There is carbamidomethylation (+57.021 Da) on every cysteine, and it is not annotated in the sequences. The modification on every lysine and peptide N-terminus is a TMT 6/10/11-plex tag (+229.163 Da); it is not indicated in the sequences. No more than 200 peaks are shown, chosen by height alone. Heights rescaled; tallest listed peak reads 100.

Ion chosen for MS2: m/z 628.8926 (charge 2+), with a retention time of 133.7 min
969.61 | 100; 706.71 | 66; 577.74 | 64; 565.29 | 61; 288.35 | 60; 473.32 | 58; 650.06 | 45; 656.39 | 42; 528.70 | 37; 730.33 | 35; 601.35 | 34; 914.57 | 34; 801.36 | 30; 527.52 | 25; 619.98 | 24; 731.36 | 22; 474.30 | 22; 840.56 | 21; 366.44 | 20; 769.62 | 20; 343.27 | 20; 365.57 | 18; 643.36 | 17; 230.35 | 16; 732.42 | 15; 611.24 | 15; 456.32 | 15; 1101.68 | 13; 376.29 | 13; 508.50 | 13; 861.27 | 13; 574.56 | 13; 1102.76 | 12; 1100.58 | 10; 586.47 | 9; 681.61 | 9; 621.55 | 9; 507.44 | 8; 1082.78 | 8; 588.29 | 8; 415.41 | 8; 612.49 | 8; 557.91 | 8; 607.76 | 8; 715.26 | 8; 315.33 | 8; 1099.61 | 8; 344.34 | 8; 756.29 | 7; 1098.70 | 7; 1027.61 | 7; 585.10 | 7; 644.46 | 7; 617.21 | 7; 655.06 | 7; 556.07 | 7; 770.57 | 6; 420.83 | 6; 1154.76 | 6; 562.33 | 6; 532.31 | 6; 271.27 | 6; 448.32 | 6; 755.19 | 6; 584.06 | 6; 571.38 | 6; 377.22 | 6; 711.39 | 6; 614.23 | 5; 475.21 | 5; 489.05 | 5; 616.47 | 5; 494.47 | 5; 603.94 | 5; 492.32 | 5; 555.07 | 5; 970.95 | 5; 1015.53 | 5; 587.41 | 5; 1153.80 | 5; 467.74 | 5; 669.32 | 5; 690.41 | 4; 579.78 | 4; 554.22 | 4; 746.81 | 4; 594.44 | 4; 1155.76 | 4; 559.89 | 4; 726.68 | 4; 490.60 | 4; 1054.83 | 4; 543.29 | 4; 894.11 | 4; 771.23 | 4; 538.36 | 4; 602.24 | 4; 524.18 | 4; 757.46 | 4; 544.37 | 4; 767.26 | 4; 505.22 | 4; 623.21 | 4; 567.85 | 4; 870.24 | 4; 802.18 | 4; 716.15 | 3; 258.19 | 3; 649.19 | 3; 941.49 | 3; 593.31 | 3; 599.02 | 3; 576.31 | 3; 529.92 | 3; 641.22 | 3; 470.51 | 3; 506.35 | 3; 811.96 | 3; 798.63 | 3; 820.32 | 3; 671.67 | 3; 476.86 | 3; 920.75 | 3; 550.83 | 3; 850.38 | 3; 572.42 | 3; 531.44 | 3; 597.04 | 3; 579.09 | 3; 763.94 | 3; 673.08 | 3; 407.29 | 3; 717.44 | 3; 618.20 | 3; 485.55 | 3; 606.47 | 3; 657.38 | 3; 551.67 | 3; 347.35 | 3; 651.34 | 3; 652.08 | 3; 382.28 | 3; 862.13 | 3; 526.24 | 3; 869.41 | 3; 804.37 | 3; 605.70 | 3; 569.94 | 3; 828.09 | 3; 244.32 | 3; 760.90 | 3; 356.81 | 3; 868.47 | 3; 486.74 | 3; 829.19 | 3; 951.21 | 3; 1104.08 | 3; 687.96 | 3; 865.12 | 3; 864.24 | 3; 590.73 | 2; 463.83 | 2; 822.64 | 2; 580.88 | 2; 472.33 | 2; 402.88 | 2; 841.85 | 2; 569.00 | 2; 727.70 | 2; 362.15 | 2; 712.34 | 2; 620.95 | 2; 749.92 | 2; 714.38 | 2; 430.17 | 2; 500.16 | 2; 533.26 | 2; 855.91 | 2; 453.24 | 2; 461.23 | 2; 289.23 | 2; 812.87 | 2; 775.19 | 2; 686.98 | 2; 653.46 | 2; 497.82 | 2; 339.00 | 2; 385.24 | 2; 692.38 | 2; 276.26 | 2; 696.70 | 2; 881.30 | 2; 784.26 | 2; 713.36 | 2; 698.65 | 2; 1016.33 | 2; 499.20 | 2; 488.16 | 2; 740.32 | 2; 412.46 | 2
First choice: LLAELAELR (99%)
Calculated monoisotopic mass: 1255.7703 Da
Bonds covered: 8 of 8
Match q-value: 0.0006
Taxon: Paratrimastix pyriformis
Precursor neutral mass: 1255.771 Da
Residues the ladder does not order: none
What each peak is: 288.35 (y2); 601.35 (y5); 730.33 (y6); 801.36 (y7); 914.57 (y8); 343.27 (b1); 456.32 (b2); 527.52 (b3); 656.39 (b4); 769.62 (b5); 840.56 (b6); 969.61 (b7); 1082.78 (b8); 619.98 (precursor-H2O++); 602.24 (y5 M+1); 657.38 (b4 M+1); 770.57 (b5 M+1); 802.18 (y7 M+1)

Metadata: The sample analysed here came from Paratrimastix pyriformis. Conditions of this sample: material: cells; tmt channels: differential centrifugation subcellular fractions (LOPIT). The protease here was trypsin. MS/MS on Orbitrap Fusion, fragmentation by CID. Low-resolution MS/MS; allow 0.5 m/z on fragment masses.